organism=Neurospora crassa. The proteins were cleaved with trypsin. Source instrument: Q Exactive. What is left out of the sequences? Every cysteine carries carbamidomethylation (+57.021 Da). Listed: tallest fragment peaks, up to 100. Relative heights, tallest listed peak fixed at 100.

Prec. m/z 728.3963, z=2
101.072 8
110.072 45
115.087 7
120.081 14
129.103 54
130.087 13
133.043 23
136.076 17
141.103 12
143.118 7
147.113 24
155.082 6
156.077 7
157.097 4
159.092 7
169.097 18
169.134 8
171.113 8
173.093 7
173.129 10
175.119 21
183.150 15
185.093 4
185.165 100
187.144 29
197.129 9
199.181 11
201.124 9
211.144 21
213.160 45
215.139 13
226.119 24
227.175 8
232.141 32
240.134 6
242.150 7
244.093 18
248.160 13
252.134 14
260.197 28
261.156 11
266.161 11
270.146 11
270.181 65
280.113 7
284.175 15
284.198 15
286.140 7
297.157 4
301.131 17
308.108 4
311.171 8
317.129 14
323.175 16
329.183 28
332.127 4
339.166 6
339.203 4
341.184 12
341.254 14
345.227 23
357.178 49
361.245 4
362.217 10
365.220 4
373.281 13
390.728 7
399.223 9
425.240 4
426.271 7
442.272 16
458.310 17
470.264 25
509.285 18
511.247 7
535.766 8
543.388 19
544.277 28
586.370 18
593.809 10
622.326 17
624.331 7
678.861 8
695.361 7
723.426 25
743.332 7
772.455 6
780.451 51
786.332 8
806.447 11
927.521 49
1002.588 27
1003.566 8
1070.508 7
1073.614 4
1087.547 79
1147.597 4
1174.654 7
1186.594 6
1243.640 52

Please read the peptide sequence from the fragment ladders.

Since the precursor at m/z 728.3963 has charge 2+, its neutral mass is 1454.778 Da.

The y-ion series, read from the C-terminus, with a start of 19.018 (water plus a proton):
y1 175.119: +156.101 = R
y2 232.141: +57.022 = G
y3 345.227: +113.086 = L/I
y4 458.310: +113.083 = L/I
y5 586.370: +128.060 = Q
y6 723.426: +137.056 = H
y7 780.451: +57.025 = G
y8 927.521: +147.070 = F
y9 1087.547: +160.026 = C(+57.02)
y? 1243.640: +156.093 = a gap, perhaps R, or G + V
From the last y ion up to MH+: 212.15 = a gap, perhaps L/I + V

b series, read from the N-terminus, starting from a proton (1.007):
b2 213.160: +212.153 = a gap, perhaps L/I + V
b3 270.181: +57.021 = G

From b 270.181, y 1087.547 and the neutral mass: 99.06 = V

These steps get as far as <212.153>GVCFGHQLLGR, leaving the gaps open. L is written for L/I.

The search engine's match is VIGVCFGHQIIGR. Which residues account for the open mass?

212.153: VI, 212.152 by calculation
The whole peptide comes to 1454.782 Da, against 1454.778 measured.

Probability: 0.99
Peak labels:
101.072 imm(Q)
110.072 imm(H)
120.081 imm(F)
129.103 GV-CO internal
133.043 imm(C(cam))
143.118 IG-CO internal
157.097 GV internal
171.113 IG internal
175.119 y1+
185.165 a2+
199.181 II-CO internal
213.160 b2+
227.175 II internal
232.141 y2+
242.150 QI internal
270.181 b3+
280.113 CF-CO internal
284.198 IIG internal
308.108 CF internal
317.129 GVC internal
345.227 y3+
362.217 y6++
390.728 y7++
458.310 y4+
535.766 y9-NH3++
544.277 y9++
586.370 y5+
593.809 y10++
622.326 y11++
678.861 y12++
723.426 y6+
780.451 y7+
927.521 y8+
1070.508 y9-NH3+
1087.547 y9+
1243.640 y11+